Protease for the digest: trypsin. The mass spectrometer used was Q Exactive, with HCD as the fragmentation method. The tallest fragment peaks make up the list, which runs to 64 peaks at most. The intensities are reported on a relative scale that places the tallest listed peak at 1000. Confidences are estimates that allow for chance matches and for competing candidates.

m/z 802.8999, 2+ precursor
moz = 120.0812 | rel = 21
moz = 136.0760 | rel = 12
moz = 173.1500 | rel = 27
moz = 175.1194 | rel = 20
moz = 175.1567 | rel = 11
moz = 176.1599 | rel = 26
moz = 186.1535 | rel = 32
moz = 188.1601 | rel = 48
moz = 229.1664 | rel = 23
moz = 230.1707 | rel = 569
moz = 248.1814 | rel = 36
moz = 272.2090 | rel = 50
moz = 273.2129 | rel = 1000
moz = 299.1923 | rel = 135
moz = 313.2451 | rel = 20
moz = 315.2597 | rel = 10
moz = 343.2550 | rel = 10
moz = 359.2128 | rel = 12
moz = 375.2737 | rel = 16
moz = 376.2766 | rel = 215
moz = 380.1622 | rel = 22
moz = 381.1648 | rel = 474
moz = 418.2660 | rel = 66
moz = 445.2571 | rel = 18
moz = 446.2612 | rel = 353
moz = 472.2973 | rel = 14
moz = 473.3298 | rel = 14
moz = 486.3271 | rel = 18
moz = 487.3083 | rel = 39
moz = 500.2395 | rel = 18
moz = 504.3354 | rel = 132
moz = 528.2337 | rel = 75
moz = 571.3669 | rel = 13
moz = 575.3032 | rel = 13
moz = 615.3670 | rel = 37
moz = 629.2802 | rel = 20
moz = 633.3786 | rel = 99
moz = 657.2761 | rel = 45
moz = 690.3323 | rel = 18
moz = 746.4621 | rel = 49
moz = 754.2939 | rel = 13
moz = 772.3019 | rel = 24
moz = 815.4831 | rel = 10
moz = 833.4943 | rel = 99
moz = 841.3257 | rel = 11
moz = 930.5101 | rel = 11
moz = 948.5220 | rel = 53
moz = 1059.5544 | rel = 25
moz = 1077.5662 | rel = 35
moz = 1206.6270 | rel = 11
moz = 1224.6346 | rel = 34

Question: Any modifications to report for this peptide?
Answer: Yep: a TMT 6/10/11-plex tag on the N-terminus, trioxidation on C1 and a TMT 6/10/11-plex tag on K9.

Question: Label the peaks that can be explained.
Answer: 376.2766: y1, 504.3354: y2, 633.3786: y3, 746.4621: y4, 833.4943: y5, 948.5220: y6, 1077.5662: y7, 1224.6346: y8, 381.1648: b1, 528.2337: b2, 657.2761: b3, 772.3019: b4, 486.3271: y2-H2O, 487.3083: y2-NH3, 615.3670: y3-H2O, 815.4831: y5-H2O, 930.5101: y6-H2O, 1059.5544: y7-H2O, 1206.6270: y8-H2O, 754.2939: b4-H2O, 841.3257: b5-H2O, 500.2395: a2, 629.2802: a3, 120.0812: immonium F, 230.1707: tag ion

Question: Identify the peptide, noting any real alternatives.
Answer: (+229.16)-C(+47.98)FEDSLEQK(+229.16) 90%

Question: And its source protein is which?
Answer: Reticulon-4 (Rtn4, Q99P72), residues 404 to 412.